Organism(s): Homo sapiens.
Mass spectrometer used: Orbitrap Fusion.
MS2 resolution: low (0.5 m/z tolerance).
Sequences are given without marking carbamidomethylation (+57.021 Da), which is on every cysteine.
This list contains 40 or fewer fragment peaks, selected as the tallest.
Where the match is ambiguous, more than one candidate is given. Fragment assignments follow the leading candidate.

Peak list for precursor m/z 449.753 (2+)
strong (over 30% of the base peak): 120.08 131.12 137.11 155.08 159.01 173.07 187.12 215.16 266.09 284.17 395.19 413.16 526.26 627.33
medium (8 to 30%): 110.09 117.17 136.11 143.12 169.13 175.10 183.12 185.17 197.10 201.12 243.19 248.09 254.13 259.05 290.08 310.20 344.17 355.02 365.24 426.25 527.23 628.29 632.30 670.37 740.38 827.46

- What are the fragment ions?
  {"131.12": "a2+", "137.11": "y1-H2O+", "155.08": "y1+", "159.01": "b2+", "254.13": "b3-H2O+", "266.09": "y2-H2O+", "284.17": "y2+", "395.19": "y3-H2O+", "413.16": "y3+", "526.26": "y4+", "527.23": "y4+ 13C", "627.33": "y5+", "628.29": "y5+ 13C", "740.38": "y6+", "827.46": "y7+"}

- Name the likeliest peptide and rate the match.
    ASLTLEEK(+8): 99%

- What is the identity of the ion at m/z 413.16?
  mz=413.16; ion=y3+; description=the last 3 residues (EEK), charge 1+

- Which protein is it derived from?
  SCY1-like protein 2 (SCYL2, Q6P3W7), residues 676 to 683.